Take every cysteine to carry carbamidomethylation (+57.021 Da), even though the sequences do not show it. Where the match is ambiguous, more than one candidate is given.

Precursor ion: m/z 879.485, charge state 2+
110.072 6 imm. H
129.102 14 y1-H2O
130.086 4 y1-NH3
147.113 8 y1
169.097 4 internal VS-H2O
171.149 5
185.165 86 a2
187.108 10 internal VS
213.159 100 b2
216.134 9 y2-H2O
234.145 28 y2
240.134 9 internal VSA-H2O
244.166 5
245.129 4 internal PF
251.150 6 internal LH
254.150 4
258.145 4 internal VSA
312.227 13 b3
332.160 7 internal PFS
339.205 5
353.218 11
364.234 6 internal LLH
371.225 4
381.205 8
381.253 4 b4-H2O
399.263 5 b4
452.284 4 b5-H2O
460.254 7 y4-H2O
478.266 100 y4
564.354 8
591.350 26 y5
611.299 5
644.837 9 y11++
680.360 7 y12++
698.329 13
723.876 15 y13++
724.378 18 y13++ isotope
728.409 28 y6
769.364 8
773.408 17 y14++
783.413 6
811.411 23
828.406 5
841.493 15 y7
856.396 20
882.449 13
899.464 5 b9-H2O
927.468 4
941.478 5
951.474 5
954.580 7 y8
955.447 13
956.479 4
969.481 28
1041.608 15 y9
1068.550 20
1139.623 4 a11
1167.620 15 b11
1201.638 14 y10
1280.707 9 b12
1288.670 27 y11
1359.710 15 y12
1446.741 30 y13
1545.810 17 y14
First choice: IVVSASCSLLHLPFSK
Est. probability: 99%
Modifications: only the fixed ones | Chemical formula: C80H132N20O22S | Backbone bonds with an ion: 13 of 15 | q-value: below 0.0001 | Protein: 5-methyltetrahydropteroyltriglutamate--homocysteine S-methyltransferase (metE, A0AAI8QHW5) | Residues whose order the peaks leave open: I1-V2, P13-F14

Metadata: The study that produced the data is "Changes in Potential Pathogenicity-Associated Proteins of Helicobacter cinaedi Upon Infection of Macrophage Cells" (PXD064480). Organism(s): Helicobacter cinaedi CCUG 18818 = ATCC BAA-847. Experimental condition: strain: ATCC BAA-847. The sample was digested using trypsin. Instrument | Q Exactive HF.